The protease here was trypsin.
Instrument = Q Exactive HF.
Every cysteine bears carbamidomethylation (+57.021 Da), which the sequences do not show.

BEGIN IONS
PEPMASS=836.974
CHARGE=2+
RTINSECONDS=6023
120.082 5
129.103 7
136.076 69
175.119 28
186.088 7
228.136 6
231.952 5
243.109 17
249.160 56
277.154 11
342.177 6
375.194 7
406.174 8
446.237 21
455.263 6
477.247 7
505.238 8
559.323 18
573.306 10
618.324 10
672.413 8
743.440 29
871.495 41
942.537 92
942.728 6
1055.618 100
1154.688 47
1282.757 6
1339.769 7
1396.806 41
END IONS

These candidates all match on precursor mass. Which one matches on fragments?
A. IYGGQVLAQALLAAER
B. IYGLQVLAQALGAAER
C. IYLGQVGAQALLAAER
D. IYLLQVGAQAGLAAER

Best fit: A
Match counts for b and y ions: 15 for A, 6 for B, 10 for C and 6 for D.

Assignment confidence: 0.99
Fragment annotation:
136.08 Imm-Y
175.12 y1
186.09 internal GQ
228.14 internal QV
243.11 internal GGQ
249.16 a2
277.15 b2
342.18 internal GGQV
375.19 y3
406.17 internal YGGQ
446.24 y4
559.32 y5
618.32 b6
672.41 y6
743.44 y7
871.50 y8
942.54 y9
1055.62 y10
1154.69 y11
1282.76 y12
1339.77 y13
1396.81 y14